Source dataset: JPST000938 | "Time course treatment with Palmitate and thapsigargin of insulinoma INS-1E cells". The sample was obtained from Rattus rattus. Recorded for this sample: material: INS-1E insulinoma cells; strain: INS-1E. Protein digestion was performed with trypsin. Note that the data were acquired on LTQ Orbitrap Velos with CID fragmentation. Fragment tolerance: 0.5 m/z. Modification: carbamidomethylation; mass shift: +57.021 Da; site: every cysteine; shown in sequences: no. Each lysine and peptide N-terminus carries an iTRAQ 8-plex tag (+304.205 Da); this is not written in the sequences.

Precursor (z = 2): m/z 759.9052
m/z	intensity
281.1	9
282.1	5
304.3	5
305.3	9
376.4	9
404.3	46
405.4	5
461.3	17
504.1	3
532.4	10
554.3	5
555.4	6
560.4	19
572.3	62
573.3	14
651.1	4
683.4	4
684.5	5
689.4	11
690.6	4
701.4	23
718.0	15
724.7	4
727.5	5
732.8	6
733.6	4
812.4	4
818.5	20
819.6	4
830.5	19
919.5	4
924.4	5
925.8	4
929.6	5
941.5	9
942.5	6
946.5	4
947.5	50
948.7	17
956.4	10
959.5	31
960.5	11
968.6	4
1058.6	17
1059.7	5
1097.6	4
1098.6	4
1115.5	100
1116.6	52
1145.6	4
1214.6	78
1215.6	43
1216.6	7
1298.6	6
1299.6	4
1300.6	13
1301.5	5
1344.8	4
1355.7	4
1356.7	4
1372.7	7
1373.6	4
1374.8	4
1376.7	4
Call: VGVEEEPTAQR
Probability: 0.99
Modifications: only the fixed ones; Formula: C57[13C]7H107N18[15N]O23; Mass error: -2.2 ppm; Matched intensity: 68%; Bond coverage: 9 of 10; From protein: Marker of proliferation Ki-67 (Mki67, D4A0Y6); Protein positions: 2612-2622
Identified fragments: 572.3 = y5 | 701.4 = y6 | 830.5 = y7 | 959.5 = y8 | 1058.6 = y9 | 1115.5 = y10 | 404.3 = b1 | 461.3 = b2 | 560.4 = b3 | 689.4 = b4 | 818.5 = b5 | 947.5 = b6 | 1145.6 = b8 | 1216.6 = b9 | 1344.8 = b10 | 554.3 = y5-18 | 555.4 = y5-17 | 683.4 = y6-18 | 812.4 = y7-18 | 941.5 = y8-18 | 1097.6 = y10-18 | 929.6 = b6-18 | 376.4 = a1 | 532.4 = a3 | 919.5 = a6 | 405.4 = b1 iso1 | 573.3 = y5 iso1 | 690.6 = b4 iso1 | 819.6 = b5 iso1 | 948.7 = b6 iso1 | 960.5 = y8 iso1 | 1059.7 = y9 iso1 | 1116.6 = y10 iso1